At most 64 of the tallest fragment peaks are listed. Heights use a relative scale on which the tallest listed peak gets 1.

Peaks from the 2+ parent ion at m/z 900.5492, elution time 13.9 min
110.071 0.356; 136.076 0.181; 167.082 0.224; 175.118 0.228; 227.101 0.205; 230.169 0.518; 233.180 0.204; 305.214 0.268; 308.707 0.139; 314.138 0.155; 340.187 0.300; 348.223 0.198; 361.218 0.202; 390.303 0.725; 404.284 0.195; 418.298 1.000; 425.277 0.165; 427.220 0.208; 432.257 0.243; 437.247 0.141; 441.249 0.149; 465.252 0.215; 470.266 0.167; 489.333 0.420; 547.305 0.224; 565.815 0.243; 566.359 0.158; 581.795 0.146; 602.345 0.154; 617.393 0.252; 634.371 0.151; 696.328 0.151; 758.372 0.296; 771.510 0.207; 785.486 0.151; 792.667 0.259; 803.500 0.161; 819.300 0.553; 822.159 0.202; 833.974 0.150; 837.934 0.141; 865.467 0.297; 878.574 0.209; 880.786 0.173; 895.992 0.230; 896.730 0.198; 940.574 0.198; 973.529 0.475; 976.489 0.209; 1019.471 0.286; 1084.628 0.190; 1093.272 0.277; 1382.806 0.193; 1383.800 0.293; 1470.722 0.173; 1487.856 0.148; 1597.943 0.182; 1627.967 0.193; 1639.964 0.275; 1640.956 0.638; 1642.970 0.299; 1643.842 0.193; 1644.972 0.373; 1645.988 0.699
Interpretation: [+304.2071]-LAQVSPELLLASVR
Assignment confidence: 99%
Modifications: a TMTpro tag on the N-terminus
Monoisotopic mass: 1799.0841 Da
Bonds covered: 9 of 13
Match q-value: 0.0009
Precursor neutral mass: 1799.084 Da
Order not fixed by the main ion series: P6-E7, S12-V13
Ion assignments: y1 at 175.12; y3 at 361.22; y4 at 432.26; y7 at 771.51; y10 at 1084.63; y13 at 1382.81; b1 at 418.30; b2 at 489.33; b3 at 617.39; b5 at 803.50; b5-H2O at 785.49; a1 at 390.30; internal PEL at 340.19; internal SPEL at 427.22; intact tag at 305.21; y13 13C at 1383.80

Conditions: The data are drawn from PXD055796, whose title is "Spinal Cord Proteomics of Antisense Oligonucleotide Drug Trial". Source species: Homo sapiens. Recorded for this sample: run type: fraction series; material: spinal cord tissue; extract: high-pH reversed-phase peptide fraction; fraction: 23. Protease used: trypsin. MS2 spectra: HCD, acquired on Orbitrap Astral.